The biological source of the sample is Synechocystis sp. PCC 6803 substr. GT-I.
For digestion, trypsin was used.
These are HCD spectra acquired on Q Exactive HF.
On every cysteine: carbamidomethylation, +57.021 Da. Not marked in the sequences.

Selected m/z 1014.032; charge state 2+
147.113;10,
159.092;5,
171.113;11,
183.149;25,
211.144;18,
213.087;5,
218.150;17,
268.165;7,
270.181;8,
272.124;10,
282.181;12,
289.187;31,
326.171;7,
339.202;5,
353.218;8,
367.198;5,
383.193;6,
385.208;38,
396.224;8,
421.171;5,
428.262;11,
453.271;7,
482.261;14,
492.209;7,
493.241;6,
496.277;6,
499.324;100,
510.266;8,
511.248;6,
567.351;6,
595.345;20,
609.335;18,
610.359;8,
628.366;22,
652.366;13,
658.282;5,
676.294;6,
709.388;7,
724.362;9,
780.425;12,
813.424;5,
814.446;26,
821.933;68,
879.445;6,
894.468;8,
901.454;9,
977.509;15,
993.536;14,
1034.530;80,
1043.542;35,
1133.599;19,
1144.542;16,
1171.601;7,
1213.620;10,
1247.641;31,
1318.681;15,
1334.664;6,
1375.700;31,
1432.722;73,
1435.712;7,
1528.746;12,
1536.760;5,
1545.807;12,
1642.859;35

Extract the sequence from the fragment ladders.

Precursor (2+) at m/z 1014.032: neutral mass 2026.049 Da.

y series read C-terminus first; origin at water plus a proton (19.018):
y1 147.113: +128.095 = K
y2 218.150: +71.037 = A
y3 289.187: +71.037 = A
y5 499.324: +210.137 = a gap that could be L/I + P
y6 628.366: +129.042 = E
y7 814.446: +186.080 = W
y8 977.509: +163.063 = Y
y9 1034.530: +57.021 = G
y10 1133.599: +99.069 = V
y11 1247.641: +114.042 = N
y12 1318.681: +71.040 = A
y13 1375.700: +57.019 = G
y14 1432.722: +57.022 = G
y15 1545.807: +113.085 = L/I
y16 1642.859: +97.052 = P
Between the last y ion and the whole peptide (MH+): 384.20 = a stretch that the mass alone does not identify

b ions read from the N-terminal end; the starting point is a proton (1.007):
b2 171.113: +170.106 = a gap that could be A + V, or G + L/I
b3 270.181: +99.068 = V
b4 385.208: +115.027 = D
b5 482.261: +97.053 = P
b6 595.345: +113.084 = L/I
b7 652.366: +57.021 = G
b8 709.388: +57.022 = G
b9 780.425: +71.037 = A
b10 894.468: +114.043 = N
b11 993.536: +99.068 = V
b13 1213.620: +220.084 = a gap that could be G + Y
b15 1528.746: +315.126 = a gap that could be E + W

These singly charged ions give only part of the sequence: (170.106 Da)VDPLGGANVGYWE(210.137 Da)AAK. Each L may be isoleucine.

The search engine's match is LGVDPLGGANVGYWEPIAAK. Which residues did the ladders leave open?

The gap of 170.106 is LG, calculated 170.106.
The gap of 210.137 is PI, calculated 210.137.
The whole peptide comes to 2026.052 Da, against 2026.049 measured.

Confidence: 99%
Identified fragments: 147.113 = y1+; 159.092 = immonium W; 171.113 = b2+; 183.149 = internal PL-CO; 211.144 = internal PL; 213.087 = internal DP; 218.150 = y2+; 268.165 = internal PLG; 270.181 = b3+; 272.124 = internal GVD; 282.181 = internal PIA; 289.187 = y3+; 326.171 = internal DPL; 353.218 = internal PIAA; 367.198 = b4-H2O+; 383.193 = internal DPLG; 385.208 = b4+; 396.224 = internal PLGGA; 482.261 = b5+; 499.324 = y5+; 510.266 = internal PLGGAN; 567.351 = a6+; 595.345 = b6+; 610.359 = y6-H2O+; 628.366 = y6+; 652.366 = b7+; 709.388 = b8+; 780.425 = b9+; 813.424 = y16-NH3++; 814.446 = y7+; 821.933 = y16++; 879.445 = y17++; 894.468 = b10+; 977.509 = y8+; 993.536 = b11+; 1034.530 = y9+; 1133.599 = y10+; 1213.620 = b13+; 1247.641 = y11+; 1318.681 = y12+; 1375.700 = y13+; 1432.722 = y14+; 1528.746 = b15+; 1545.807 = y15+; 1642.859 = y16+